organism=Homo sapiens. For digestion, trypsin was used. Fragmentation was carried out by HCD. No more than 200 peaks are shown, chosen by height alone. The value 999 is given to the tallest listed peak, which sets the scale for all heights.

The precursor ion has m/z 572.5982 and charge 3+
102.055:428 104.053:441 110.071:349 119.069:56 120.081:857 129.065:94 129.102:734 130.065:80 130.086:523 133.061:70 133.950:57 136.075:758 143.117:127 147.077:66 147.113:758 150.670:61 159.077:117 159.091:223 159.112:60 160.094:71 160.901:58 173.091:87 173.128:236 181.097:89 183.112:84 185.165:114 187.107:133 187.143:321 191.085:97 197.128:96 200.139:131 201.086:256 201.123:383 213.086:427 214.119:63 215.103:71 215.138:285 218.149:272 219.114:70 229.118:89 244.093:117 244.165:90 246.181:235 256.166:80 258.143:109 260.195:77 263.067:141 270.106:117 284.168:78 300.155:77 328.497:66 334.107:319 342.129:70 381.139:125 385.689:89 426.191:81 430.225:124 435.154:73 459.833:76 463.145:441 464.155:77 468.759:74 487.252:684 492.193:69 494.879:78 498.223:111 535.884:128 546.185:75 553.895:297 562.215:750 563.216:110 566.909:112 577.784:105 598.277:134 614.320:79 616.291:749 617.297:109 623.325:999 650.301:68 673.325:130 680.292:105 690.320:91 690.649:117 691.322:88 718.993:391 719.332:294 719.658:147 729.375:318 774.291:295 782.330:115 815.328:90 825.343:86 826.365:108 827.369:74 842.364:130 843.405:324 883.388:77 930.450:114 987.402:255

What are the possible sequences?
- M(ox)DAEVPDVNIEGPDAK | 99%

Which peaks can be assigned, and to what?
147.113 [y1 +K] | 218.149 [y2 +A] | 430.225 [y4 +PD] | 487.252 [y5 +G] | 616.291 [y6 +E] | 729.375 [y7 +I] | 843.405 [y8 +N] | 577.784 [y11++ +PDV] | 263.067 [b2 +M(ox)D] | 334.107 [b3 +A] | 463.145 [b4 +E] | 562.215 [b5 +V] | 774.291 [b7 +PD] | 987.402 [b9 +VN] | 129.102 [y1-H2O] | 130.086 [y1-NH3] | 200.139 [y2-H2O] | 201.123 [y2-NH3] | 598.277 [y6-H2O] | 270.106 [b3-CH4SO] | 435.154 [a4] | 566.909 [precursor-NH3+++] | 300.155 [int AEV] | 102.055 [immonium E] | 104.053 [immonium M] | 563.216 [b5 13C] | 617.297 [y6 13C]

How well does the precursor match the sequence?
A theoretical m/z of 572.5979 puts the error at +0.5 ppm.

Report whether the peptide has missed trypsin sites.
The peptide contains none.

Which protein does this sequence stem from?
Neuroblast differentiation-associated protein AHNAK (AHNAK, Q09666), residues 1418 to 1433.

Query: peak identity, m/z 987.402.
m/z 987.402 is b9: the first 9 residues (MDAEVPDVN), charge 1+.